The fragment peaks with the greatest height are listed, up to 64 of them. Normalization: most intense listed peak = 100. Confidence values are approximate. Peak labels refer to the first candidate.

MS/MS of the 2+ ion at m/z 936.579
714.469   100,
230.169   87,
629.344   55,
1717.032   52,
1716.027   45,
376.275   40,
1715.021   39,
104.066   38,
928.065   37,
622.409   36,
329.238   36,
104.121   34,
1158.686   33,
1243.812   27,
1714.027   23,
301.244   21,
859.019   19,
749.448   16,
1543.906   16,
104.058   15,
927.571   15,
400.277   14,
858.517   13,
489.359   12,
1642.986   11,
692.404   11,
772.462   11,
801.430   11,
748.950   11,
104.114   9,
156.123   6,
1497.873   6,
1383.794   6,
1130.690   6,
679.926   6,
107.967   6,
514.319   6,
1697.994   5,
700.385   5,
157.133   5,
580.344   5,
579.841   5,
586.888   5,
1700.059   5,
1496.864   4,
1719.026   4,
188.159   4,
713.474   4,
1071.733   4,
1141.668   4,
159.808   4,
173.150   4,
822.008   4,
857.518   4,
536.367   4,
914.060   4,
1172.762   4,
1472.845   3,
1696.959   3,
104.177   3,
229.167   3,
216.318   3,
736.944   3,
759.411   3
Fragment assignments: 714.47 [y4], 230.17 [whole tag], 629.34 [b4], 376.28 [y1], 928.07 [precursor-NH3(2+)], 622.41 [y7(2+)], 329.24 [b1], 1158.69 [b7], 1243.81 [y7], 301.24 [a1], 749.45 [b10(2+) isotope], 1543.91 [y10], 927.57 [precursor-H2O(2+)], 400.28 [b2], 489.36 [y2], 692.40 [b9(2+)], 772.46 [y10(2+)], 801.43 [b6], 748.95 [b10(2+)], 1497.87 [b10 isotope], 1383.79 [b9], 1130.69 [a7], 679.93 [y8(2+)], 514.32 [b3], 700.39 [b5], 580.34 [b7(2+) isotope], 579.84 [b7(2+)], 586.89 [y6(2+)], 1496.86 [b10], 1071.73 [y5], 1141.67 [b7-NH3], 536.37 [y5(2+)], 1172.76 [y6], 736.94 [y9(2+)]
What it could be:
1. (+229.16)-VANDATK(+229.16)PQIK(+229.16) (99%)
Cleavages seen: 9 of 10
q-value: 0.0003
Taxon: Qipengyuania flava
Observed mass: 1871.143 Da

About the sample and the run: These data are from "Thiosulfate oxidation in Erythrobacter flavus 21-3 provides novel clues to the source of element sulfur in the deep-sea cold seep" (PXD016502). Organism of origin: Qipengyuania flava. Experimental condition: strain: 21-3; genome: CP032228; material: cells; genotype: wild type; medium: 2216E marine broth in artificial seawater. Enzymatic digestion was performed using trypsin. The instrument in this experiment was Q Exactive Plus; ions were fragmented by HCD.